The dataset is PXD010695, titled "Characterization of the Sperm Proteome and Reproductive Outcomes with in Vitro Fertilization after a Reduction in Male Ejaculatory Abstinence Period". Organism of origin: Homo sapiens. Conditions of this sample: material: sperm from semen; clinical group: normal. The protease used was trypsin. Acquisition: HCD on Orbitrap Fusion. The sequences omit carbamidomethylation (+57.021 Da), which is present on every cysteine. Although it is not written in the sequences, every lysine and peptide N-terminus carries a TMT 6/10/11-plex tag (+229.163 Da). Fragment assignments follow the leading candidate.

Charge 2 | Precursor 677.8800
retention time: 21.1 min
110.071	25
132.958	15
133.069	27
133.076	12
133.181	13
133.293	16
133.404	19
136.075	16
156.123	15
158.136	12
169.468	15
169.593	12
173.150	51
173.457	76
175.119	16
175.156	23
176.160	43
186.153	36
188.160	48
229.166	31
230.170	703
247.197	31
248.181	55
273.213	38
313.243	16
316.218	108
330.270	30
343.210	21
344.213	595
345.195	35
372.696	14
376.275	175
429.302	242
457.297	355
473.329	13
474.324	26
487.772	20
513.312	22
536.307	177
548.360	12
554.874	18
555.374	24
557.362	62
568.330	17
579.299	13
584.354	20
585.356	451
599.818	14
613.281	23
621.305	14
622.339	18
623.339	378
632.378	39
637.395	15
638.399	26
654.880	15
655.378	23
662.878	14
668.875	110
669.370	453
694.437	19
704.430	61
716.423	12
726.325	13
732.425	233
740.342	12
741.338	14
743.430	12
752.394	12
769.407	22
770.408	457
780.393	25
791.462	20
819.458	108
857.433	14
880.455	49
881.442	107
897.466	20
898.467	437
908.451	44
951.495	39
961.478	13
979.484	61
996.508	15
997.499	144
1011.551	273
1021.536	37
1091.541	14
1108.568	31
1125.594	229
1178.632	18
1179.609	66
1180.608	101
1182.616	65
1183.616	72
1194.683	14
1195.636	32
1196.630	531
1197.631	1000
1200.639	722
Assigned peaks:
y1 +K: 376.275
y2 +C: 536.307
y3 +S: 623.339
y4 +F: 770.408
y5 +Q: 898.467
y6 +I: 1011.551
b1 +N: 344.213
b2 +I: 457.297
b3 +Q: 585.356
b4 +F: 732.425
b5 +S: 819.458
b6 +C: 979.484
y4-H2O: 752.394
y5-H2O: 880.455
y5-NH3: 881.442
b3-NH3: 568.330
b6-H2O: 961.478
a1: 316.218
a2: 429.302
a3: 557.362
a4: 704.430
a5: 791.462
a6: 951.495
parent-H2O(2+): 668.875
parent-NH3(2+): 669.370
intact tag: 230.170
Putative IDs:
  NIQFSCK: almost certain
PTMs: only the fixed ones | Error: -1.9 ppm | Intensity explained: 56% | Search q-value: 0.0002 | Observed mass: 1353.745 Da